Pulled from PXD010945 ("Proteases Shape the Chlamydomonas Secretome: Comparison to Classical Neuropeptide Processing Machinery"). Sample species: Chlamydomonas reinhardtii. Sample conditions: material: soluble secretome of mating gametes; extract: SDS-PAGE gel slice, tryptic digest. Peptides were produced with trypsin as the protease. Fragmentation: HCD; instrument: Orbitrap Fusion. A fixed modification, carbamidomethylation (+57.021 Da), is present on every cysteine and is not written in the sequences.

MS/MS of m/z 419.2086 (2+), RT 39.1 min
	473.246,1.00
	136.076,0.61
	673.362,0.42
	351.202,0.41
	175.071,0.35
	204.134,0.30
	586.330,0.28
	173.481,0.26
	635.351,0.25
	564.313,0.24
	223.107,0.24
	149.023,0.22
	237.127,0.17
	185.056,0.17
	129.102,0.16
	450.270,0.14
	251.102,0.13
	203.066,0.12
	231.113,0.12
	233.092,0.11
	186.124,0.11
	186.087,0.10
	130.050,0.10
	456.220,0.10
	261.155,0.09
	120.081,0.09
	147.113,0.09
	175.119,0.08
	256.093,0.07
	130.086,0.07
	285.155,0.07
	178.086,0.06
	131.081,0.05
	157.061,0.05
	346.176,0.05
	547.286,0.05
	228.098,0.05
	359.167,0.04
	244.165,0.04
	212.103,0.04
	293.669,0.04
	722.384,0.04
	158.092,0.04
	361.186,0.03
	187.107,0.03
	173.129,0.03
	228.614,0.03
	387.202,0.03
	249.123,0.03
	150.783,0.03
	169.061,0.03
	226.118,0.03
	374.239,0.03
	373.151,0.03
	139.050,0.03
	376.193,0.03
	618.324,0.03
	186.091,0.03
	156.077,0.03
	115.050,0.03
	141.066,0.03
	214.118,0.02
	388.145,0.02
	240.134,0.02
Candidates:
1. DSANVFGK (99%)
Modified residues: none
Molecular formula: C36H56N10O13
Calculated mass: 836.4028 Da
Mass error: -0.2 ppm
Residues the ladder does not order: none
Assigned peaks:
m/z 351.202: y3
m/z 175.071: a2
m/z 204.134: y2
m/z 635.351: y6
m/z 564.313: y5
m/z 185.056: b2-H2O
m/z 129.102: y1-H2O
m/z 450.270: y4
m/z 203.066: b2
m/z 186.124: y2-H2O
m/z 120.081: imm(F)
m/z 147.113: y1
m/z 256.093: b3-H2O
m/z 130.086: y1-NH3
m/z 285.155: internal-ANV
m/z 547.286: y5-NH3
m/z 722.384: y7
m/z 361.186: internal-NVF
m/z 187.107: y2-NH3
m/z 618.324: y6-NH3
m/z 388.145: b4